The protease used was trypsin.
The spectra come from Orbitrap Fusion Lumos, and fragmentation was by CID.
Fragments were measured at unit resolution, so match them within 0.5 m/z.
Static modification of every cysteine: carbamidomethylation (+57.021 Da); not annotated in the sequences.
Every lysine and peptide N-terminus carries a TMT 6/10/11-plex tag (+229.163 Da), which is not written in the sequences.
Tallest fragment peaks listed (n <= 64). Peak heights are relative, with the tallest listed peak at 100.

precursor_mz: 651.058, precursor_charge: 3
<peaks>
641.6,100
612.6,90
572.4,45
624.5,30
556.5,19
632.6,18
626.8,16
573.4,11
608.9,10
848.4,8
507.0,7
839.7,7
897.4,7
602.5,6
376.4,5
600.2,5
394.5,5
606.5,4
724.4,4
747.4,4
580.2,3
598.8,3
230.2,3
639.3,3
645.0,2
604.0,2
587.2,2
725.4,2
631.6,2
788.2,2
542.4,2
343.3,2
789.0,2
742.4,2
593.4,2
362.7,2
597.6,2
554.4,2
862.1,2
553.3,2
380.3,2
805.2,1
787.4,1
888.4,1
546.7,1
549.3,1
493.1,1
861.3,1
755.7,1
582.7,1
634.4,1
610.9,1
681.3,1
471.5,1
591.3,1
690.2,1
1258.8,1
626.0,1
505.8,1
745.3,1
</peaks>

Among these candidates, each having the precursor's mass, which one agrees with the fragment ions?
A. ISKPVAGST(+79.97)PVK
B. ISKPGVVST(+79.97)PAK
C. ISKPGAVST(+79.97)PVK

Option C: ISKPGAVST(+79.97)PVK. Tally of matched b and y ions: 12 for A, 11 for B and 14 for C.

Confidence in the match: good
Alternative assignments: ISKPGAVS(+79.97)TPVK (speculative)
Annotated peaks (top candidate):
| m/z | ion |
|---|---|
| 376.4 | y1 |
| 394.5 | b3^2 |
| 507.0 | b6^2 |
| 556.5 | b7^2 |
| 572.4 | y3 |
| 573.4 | y3 isotope |
| 600.2 | b8^2 |
| 641.6 | b9-H3PO4^2 |